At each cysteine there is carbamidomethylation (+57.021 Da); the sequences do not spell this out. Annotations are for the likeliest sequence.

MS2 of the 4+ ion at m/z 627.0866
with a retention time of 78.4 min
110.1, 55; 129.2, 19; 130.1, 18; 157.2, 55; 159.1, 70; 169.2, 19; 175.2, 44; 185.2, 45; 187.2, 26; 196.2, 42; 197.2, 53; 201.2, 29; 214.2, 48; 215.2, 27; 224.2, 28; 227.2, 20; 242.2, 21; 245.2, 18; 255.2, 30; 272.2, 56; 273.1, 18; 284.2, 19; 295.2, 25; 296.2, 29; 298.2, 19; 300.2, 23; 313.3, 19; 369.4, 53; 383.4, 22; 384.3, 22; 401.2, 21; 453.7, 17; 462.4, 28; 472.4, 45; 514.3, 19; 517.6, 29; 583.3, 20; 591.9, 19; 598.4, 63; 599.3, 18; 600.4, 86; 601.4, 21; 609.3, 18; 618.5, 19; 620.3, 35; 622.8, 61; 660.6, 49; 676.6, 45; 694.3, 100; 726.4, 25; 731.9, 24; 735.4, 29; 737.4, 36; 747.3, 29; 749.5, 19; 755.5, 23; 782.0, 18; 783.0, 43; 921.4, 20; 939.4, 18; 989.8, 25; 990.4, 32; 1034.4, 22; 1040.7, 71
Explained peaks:
m/z 175.2: y1 +R
m/z 401.2: y3 +LL
m/z 201.2: y3++
m/z 472.4: y4 +A
m/z 600.4: y5 +Q
m/z 737.4: y6 +H
m/z 369.4: y6++
m/z 462.4: y7++ +W
m/z 782.0: y12++
m/z 990.4: y16++
m/z 660.6: y16+++
m/z 1040.7: y17++ +T
m/z 694.3: y17+++
m/z 731.9: y18+++ +L
m/z 242.2: b2 +QL
m/z 313.3: b3 +A
m/z 383.4: y3-H2O
m/z 384.3: y3-NH3
m/z 224.2: b2-H2O
m/z 295.2: b3-H2O
m/z 296.2: b3-NH3
m/z 214.2: a2
m/z 157.2: y1-H2O or b3++
m/z 583.3: y5-NH3 or y9++
m/z 622.8: precursor-H2O++++
m/z 110.1: imm(H)
m/z 159.1: imm(W)
m/z 601.4: y5 M+1
Ranked matches: {"QLALTGDEDRLQLEWHQALLR": 0.99}
Error: +1.5 ppm
Share of listed intensity explained: 54%
Backbone bonds with an ion: 11 of 20
Measured neutral mass: 2504.317 Da
Order taken from the database: Q1-L2, G6-D9, R10-E14

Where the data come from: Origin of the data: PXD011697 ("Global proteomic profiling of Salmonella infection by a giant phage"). Organism(s): Salmonella phage SPN3US. Sample conditions: material: cells; medium: M9CA medium with glucose. Digested with trypsin. Which instrument? Orbitrap Fusion Lumos. Fragment tolerance: 0.5 m/z.